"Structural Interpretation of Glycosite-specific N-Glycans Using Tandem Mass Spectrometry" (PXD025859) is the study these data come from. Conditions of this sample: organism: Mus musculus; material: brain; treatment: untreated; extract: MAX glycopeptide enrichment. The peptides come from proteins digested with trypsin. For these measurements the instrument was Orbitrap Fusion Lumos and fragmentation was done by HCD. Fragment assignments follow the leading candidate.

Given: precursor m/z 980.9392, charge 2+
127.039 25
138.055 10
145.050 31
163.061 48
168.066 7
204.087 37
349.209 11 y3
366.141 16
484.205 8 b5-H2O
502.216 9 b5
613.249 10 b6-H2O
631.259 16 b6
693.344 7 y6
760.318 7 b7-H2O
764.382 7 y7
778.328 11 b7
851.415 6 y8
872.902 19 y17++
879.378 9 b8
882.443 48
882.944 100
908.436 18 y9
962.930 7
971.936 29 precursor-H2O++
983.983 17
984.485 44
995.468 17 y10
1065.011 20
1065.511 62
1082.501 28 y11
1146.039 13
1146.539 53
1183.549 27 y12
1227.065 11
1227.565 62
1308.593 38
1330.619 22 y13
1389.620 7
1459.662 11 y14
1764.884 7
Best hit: SEN(deam)GLEFTSSGSANTETTK, fairly high, 95%
PTMs: deamidation on N3
Chemical formula: C79H125N21O37
Calculated mass: 1959.8545 Da
Error: +4.8 ppm
Matched intensity: 29%
Bond coverage: 11 of 18
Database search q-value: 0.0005
Order not shown by the fragments: S1-E2, N3-L5, N14-E16, T17-K19